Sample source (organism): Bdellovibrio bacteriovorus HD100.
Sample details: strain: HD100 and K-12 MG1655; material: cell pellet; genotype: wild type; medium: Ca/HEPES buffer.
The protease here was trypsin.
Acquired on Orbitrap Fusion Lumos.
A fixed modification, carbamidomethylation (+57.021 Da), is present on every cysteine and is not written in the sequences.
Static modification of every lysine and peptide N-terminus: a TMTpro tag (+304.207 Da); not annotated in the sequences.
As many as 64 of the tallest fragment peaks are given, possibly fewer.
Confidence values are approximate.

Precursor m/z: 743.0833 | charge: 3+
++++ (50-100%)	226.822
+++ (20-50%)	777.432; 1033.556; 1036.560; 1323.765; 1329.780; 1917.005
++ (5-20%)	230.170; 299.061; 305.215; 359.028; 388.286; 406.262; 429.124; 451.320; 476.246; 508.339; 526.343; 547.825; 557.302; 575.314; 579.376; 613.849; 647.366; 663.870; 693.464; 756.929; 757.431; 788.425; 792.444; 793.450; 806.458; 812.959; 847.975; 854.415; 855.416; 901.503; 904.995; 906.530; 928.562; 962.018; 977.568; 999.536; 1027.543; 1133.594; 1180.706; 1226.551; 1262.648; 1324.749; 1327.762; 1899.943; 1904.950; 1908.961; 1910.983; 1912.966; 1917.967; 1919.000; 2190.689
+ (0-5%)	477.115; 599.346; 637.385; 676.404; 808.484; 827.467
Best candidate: NNKEMTLNVVTAER
Confidence in the match: high
Mods: only the fixed ones
Chemical formula: C82[13C]14H165N23[15N]4O30S
Monoisotopic mass: 2226.2287 Da
Matched intensity: 16%
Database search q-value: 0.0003
Protein match: Probable periplasmic serine endoprotease DegP-like (algY, Q6MJH7)
Protein positions: 353-366
Precursor neutral mass: 2226.228 Da
Peak labels: 305.215 is cleaved tag, 476.246 is y4, 547.825 is b4^2, 557.302 is y5-H2O, 575.314 is y5, 663.870 is b6^2, 777.432 is b8^2, 788.425 is y7, 847.975 is y12^2, 901.503 is y8, 904.995 is y13^2, 1133.594 is y10, 1262.648 is y11